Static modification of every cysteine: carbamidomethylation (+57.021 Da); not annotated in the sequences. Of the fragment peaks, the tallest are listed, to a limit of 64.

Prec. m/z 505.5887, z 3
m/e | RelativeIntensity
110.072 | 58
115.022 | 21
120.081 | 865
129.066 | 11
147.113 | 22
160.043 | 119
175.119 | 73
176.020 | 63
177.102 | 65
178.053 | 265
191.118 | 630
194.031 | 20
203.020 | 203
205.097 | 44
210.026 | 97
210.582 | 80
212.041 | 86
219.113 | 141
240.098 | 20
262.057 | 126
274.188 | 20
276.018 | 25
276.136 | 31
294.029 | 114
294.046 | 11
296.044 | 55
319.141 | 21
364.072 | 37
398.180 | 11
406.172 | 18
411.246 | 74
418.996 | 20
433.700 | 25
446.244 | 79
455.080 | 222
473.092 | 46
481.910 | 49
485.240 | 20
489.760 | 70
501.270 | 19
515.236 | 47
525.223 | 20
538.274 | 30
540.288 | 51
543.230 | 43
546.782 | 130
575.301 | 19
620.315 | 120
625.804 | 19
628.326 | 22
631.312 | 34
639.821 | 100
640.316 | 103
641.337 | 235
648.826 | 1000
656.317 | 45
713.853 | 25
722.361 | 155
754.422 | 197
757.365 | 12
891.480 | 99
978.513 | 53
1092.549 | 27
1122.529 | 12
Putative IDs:
1. AFGFNSHLTEHVR: 99%
Mods: none
Theoretical neutral mass: 1513.7426 Da
Matched intensity: 69%
Bond coverage: 12 of 12
Protein: Zinc finger protein 251 (ZNF251, Q9BRH9)
Species: Homo sapiens
Measured neutral mass: 1513.744 Da
Residues whose order the peaks leave open: none
Annotation:
immonium H	110.072
immonium F	120.081
y1	175.119
internal-FG-CO	177.102
a2	191.118
internal-FG	205.097
b2	219.113
y2	274.188
b3	276.136
internal-GFN	319.141
internal-GFNS	406.172
y3	411.246
y7 2+	446.244
y12 3+	481.910
y8 2+	489.760
y9-NH3 2+	538.274
y4	540.288
y9 2+	546.782
y10 2+	620.315
y11-H2O 2+	639.821
y11-NH3 2+	640.316
y5	641.337
y11 2+	648.826
y12-NH3 2+	713.853
y12 2+	722.361
y6	754.422
y7	891.480
y8	978.513
y9	1092.549

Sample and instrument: The sample was obtained from Homo sapiens. Experimental condition: strain: U2OS; material: cells; method: Q Exactive HF. Enzyme used for proteolysis: trypsin. Tandem mass spectra were obtained by HCD.